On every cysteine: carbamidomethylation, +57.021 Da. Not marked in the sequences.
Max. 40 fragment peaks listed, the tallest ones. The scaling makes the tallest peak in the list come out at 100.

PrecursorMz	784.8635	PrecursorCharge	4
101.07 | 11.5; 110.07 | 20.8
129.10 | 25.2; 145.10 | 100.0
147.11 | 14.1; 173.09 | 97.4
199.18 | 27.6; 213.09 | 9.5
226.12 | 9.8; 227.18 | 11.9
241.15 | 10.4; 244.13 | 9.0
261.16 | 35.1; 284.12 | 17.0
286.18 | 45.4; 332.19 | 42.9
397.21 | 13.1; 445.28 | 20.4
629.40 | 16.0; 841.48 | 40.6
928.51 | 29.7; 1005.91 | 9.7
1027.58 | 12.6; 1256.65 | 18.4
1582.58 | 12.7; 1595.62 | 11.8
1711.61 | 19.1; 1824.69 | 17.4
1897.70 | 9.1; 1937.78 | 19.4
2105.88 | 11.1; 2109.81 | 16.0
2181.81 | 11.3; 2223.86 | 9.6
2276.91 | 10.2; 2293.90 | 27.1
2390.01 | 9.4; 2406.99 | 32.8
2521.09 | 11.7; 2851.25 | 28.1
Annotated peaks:
145.10	a2
173.09	b2
286.18	b3
332.19	y3
841.48	y8
261.16	y2
928.51	y9
2851.25	y25
199.18	internal LL-CO
129.10	y1-H2O
110.07	immonium H
445.28	y4
1256.65	y12
284.12	internal PDA
629.40	y6
147.11	y1
397.21	internal PDAL
1027.58	y10
227.18	internal LL
101.07	immonium Q
213.09	internal PD
244.13	y2-NH3
Best candidate: TALLESDEHTCPTCHQNDVSPDALIANK - 90%
Mods: only the fixed ones
Chemical formula: C129H206N38O49S2
Calculated monoisotopic mass: 3135.4237 Da
Precursor error: +0.4 ppm
Precursor neutral mass: 3135.425 Da
Stretches of unproven order: T1-A2, L4-Q16, N17-D18, P21-D22, A23-L24

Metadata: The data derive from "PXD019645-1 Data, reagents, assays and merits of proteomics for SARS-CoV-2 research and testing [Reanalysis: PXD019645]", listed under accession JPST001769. Enzyme used for proteolysis: trypsin. Which instrument? Orbitrap Fusion Lumos.